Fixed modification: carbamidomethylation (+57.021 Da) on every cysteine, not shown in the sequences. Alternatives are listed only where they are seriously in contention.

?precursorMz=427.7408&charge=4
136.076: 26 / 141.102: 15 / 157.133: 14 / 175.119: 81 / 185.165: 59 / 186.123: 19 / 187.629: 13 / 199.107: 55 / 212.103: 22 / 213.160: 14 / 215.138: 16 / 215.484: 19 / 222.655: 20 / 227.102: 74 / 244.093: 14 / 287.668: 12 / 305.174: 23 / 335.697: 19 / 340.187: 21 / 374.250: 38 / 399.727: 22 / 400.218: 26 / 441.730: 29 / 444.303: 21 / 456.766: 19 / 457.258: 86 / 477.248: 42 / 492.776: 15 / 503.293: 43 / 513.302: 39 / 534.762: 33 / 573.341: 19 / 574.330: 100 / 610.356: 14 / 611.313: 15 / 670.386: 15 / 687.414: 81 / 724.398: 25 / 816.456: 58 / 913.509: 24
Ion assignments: {"b3-H2O²⁺": 141.102, "y1": 175.119, "internal GK": 186.123, "y3²⁺": 187.629, "internal PE-CO": 199.107, "internal PN": 212.103, "internal PE": 227.102, "y5²⁺": 287.668, "y8³⁺": 305.174, "y6-NH3²⁺": 335.697, "internal PEI": 340.187, "y3": 374.250, "y7-H2O²⁺": 399.727, "y7-NH3²⁺": 400.218, "y8²⁺": 457.258, "y9²⁺": 492.776, "y4": 503.293, "b5": 513.302, "y5": 574.330, "b6": 610.356, "y6-NH3": 670.386, "y6": 687.414, "b7": 724.398, "y7": 816.456, "y8": 913.509}
First choice: LGKVDPNAPEIAEAKR - almost certain
Formula: C74H126N22O24 | Calculated mass: 1706.9315 Da | Precursor error: +1.5 ppm | Matched intensity: 72% | Bond coverage: 10 of 15 | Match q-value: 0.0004 | Measured neutral mass: 1706.934 Da | Residues whose order the peaks leave open: L1-D5, A14-K15

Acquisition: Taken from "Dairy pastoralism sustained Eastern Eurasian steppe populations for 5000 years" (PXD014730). Experimental condition: organism: Homo sapiens (ancient); material: dental calculus; extract: demineralized, SP3 protein extraction. The enzyme used for digestion was trypsin. The experiment used Q Exactive as its mass spectrometer.